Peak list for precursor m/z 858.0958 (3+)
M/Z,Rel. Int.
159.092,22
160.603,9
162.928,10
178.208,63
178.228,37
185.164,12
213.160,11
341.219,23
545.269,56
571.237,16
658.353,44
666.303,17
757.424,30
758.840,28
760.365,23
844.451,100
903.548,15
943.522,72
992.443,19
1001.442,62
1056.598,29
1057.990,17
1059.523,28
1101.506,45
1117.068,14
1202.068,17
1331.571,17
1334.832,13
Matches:
- MGLK(+114.04)DTPTQEDWLVSVLPEGSR (confidence 0.90)
PTMs: a diglycine remnant of ubiquitin on K4; Molecular formula: C111H178N30O38S; Precursor error: +0.6 ppm; Matched intensity: 52%; Cleavages seen: 7 of 21; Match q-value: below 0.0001; Species: Homo sapiens
Ion assignments:
- 159.092: imm. W
- 185.164: internal LV-CO
- 213.160: internal LV
- 545.269: y5
- 571.237: internal PTQED
- 658.353: y6
- 757.424: y7
- 758.840: b12²⁺
- 760.365: b6
- 844.451: y8
- 943.522: y9
- 1056.598: y10

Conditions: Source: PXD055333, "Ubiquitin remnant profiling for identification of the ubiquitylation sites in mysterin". Derived from Homo sapiens. Digestion: trypsin. Fragment spectra were generated by HCD and measured on Orbitrap Fusion Lumos.